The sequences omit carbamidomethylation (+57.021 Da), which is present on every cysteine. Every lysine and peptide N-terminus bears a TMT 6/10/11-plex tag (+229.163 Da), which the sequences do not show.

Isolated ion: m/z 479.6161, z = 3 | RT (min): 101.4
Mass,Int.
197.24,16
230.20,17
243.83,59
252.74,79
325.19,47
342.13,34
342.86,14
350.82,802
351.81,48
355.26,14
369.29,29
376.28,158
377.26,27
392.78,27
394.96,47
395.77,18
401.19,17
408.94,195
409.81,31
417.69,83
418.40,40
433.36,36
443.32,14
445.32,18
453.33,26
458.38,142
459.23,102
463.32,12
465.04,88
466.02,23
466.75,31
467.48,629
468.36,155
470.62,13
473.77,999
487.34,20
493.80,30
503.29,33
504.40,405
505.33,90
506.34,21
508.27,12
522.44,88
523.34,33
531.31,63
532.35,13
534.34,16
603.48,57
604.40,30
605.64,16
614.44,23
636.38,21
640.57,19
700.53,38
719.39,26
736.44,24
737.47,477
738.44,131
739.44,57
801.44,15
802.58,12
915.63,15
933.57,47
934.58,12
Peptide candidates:
* AFMGTPVQK | 0.98
Modified residues: only the fixed ones | Formula: C60[13C]8H111N13[15N]2O16S | Calculated mass: 1435.8263 Da | Error: +0.1 ppm | Backbone bonds with an ion: 5 of 8 | Protein match: Proliferation marker protein Ki-67 (MKI67, P46013)
Annotated peaks:
- 376.28: y1+
- 504.40: y2+
- 252.74: y2++
- 603.48: y3+
- 700.53: y4+
- 350.82: y4++
- 636.38: b4+
- 737.47: b5+
- 369.29: b5++
- 417.69: b6++
- 933.57: b7+
- 467.48: b7++
- 531.31: b8++
- 719.39: b5-H2O+
- 408.94: b6-H2O++
- 458.38: b7-H2O++
- 522.44: b8-H2O++
- 473.77: precursor-H2O+++
- 377.26: y1+ isotope
- 505.33: y2+ isotope
- 604.40: y3+ isotope
- 738.44: b5+ isotope
- 934.58: b7+ isotope

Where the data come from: Sampled organism(s): Homo sapiens. Proximity-labeling proteomics compared the interaction partners of the closely related G protein subunits Gαi1 and Gαi2 to explain why Gαi1 engages targets such as PDZ-RhoGEF more strongly. Labeled proteins were digested on bead, multiplexed with TMT 11-plex and fractionated, so each run mixes all conditions. The sample was digested using trypsin. Measured on Orbitrap Fusion (CID). Low-resolution MS/MS; allow 0.5 m/z on fragment masses.